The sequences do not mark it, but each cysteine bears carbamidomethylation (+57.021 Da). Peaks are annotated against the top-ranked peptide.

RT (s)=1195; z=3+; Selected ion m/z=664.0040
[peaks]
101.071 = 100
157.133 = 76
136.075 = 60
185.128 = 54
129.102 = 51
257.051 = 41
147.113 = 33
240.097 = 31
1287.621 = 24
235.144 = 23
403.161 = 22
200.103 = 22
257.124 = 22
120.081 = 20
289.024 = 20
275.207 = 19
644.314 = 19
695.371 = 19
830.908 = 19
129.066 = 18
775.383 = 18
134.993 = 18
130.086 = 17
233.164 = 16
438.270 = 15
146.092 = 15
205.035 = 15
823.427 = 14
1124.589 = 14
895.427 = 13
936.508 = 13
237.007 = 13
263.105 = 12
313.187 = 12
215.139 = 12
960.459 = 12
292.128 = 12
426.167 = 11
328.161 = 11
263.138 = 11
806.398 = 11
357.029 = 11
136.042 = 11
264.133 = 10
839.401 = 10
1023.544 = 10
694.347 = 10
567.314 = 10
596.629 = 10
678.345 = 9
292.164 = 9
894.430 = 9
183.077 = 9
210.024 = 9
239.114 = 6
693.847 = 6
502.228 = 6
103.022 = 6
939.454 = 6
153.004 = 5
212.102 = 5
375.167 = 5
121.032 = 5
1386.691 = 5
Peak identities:
- 147.113: y1+
- 275.207: y2+
- 438.270: y3+
- 567.314: y4+
- 695.371: y5+
- 823.427: y6+
- 936.508: y7+
- 1023.544: y8+
- 1124.589: y9+
- 1287.621: y10+
- 644.314: y10++
- 1386.691: y11+
- 693.847: y11++
- 775.383: y12++
- 839.401: y13++
- 185.128: b2+
- 313.187: b3+
- 129.102: y1-H2O+
- 130.086: y1-NH3+
- 678.345: y5-NH3+
- 806.398: y6-NH3+
- 894.430: y14-H2O++
- 157.133: a2+
- 200.103: int(AQ)
- 235.144: int(YV-CO)
- 257.124: int(QQ)
- 263.105: int(VM[+31.9898])
- 263.138: int(YV)
- 264.133: int(QY-CO)
- 292.128: int(QY)
- 292.164: int(YK)
- 328.161: int(AQQ)
- 426.167: int(YVM[+31.9898])
- 101.071: imm(Q)
- 136.075: imm(Y)
ID: LAQQYVM[+31.9898]TSLQQEYKK [90%]
Formula: C87H140N22O29S; Error: +1.2 ppm; Observed mass: 1988.990 Da; Residues whose order the peaks leave open: L1-A2

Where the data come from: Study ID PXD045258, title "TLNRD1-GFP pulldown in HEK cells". The sample was sourced from Homo sapiens. Experimental condition: strain: HEK293T; material: cell lysate; genotype: transient expression of GFP-TLNRD1; treatment: GFP-TLNRD1 bait; medium: DMEM with 10% fetal bovine serum; extract: GFP-Trap pulldown. The proteins were cleaved with trypsin. Data were collected with HCD fragmentation on Orbitrap Fusion Lumos.